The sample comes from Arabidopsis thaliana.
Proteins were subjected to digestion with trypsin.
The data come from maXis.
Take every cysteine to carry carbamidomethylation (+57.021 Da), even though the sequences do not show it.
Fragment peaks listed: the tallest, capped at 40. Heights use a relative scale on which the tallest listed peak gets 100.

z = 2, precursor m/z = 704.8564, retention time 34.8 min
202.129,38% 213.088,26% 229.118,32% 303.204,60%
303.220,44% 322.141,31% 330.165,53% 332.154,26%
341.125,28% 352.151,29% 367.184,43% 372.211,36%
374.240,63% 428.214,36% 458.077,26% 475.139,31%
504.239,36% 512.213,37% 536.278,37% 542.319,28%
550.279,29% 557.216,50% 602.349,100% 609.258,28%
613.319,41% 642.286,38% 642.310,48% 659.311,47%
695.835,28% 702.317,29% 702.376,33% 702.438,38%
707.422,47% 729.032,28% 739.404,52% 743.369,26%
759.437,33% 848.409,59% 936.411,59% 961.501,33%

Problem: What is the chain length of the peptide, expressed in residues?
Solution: Residue count: 13.

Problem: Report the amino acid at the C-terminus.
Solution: Residue: lysine (K).

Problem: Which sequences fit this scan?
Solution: TPDENIHEVAVGK
Match confidence: secure, 98%
Not ruled out: nothing close

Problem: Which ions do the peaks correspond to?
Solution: {"303.204": "y3", "374.240": "y4", "557.216": "b5", "602.349": "y6", "739.404": "y7", "936.411": "b8"}

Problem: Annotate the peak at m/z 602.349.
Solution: m/z: 602.349 | Ion: y6 | Description: the last 6 residues (EVAVGK), charge 1+